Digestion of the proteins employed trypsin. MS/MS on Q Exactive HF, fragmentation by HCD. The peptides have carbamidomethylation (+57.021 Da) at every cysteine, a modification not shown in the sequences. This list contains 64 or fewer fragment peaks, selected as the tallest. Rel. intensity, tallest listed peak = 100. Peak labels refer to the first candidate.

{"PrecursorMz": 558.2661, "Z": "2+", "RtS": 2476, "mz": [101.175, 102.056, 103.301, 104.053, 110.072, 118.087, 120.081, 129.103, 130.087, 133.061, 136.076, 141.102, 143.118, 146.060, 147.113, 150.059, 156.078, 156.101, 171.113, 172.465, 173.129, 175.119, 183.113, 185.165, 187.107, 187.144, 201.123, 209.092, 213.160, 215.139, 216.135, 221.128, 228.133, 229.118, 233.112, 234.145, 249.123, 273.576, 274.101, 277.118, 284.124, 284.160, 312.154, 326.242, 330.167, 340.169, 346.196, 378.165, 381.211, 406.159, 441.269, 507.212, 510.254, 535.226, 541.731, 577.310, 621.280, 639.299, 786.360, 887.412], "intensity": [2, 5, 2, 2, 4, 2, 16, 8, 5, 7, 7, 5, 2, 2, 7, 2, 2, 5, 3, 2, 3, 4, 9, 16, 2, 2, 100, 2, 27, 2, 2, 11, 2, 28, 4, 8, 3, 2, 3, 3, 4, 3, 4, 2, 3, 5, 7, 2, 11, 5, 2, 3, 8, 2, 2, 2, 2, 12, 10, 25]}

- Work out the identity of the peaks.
  147.113 [y1], 234.145 [y2], 381.211 [y3], 510.254 [y4], 639.299 [y5], 786.360 [y6], 887.412 [y7], 229.118 [b2], 330.167 [b3], 129.103 [y1-H2O], 130.087 [y1-NH3], 216.135 [y2-H2O], 621.280 [y5-H2O], 312.154 [b3-H2O], 201.123 [a2], 187.144 [int(IT-CO)], 215.139 [int(IT)], 221.128 [int(TF-CO)], 249.123 [int(TF)], 277.118 [int(FE)], 378.165 [int(TFE)], 406.159 [int(FEE)], 102.056 [E immonium], 120.081 [F immonium]

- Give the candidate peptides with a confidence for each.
  DITFEEFSK (confidence 99%)

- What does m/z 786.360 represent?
  The peak at m/z 786.360 is y6: the last 6 residues (FEEFSK), charge 1+.

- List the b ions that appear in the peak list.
  b2 and b3.

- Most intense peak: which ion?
  The peak at m/z 201.123 comes from a2, that is, the first 2 residues (DI), charge 1+, minus CO.

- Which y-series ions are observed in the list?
  y1, y2, y3, y4, y5, y6 and y7.